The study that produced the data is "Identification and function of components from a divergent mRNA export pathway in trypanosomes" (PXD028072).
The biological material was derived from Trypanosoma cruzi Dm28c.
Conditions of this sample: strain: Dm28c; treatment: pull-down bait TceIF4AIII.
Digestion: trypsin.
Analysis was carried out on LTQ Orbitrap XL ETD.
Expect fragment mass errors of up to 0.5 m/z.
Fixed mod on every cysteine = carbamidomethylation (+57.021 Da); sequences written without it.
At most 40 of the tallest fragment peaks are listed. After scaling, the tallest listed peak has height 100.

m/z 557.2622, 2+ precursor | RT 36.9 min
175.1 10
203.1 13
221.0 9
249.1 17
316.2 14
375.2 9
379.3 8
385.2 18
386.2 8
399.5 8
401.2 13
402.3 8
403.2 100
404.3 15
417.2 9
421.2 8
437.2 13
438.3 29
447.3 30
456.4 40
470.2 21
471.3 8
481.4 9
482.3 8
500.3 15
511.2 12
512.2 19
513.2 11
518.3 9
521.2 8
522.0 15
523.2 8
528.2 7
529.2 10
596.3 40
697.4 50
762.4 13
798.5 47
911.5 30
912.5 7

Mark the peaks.
y3 +GFR at 379.3, y5 +GC at 596.3, y6 +T at 697.4, y7 +T at 798.5, y8 +L at 911.5, y8(2+) at 456.4, y9(2+) +M at 522.0, b2 +AM at 203.1, b3 +L at 316.2, b4 +T at 417.2, b5 +T at 518.3, y8-H2O(2+) at 447.3, b5-H2O at 500.3, a2 or y1 at 175.1, y8 M+1 at 912.5

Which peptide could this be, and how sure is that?
1. AMLTTGCGFR: very high

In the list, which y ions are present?
y3, y5, y6, y7, y8 and y9.

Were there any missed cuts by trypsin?
No, none.

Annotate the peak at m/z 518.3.
The peak at m/z 518.3 belongs to b5, i.e. the first 5 residues (AMLTT), charge 1+.

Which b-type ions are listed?
b2, b3, b4 and b5.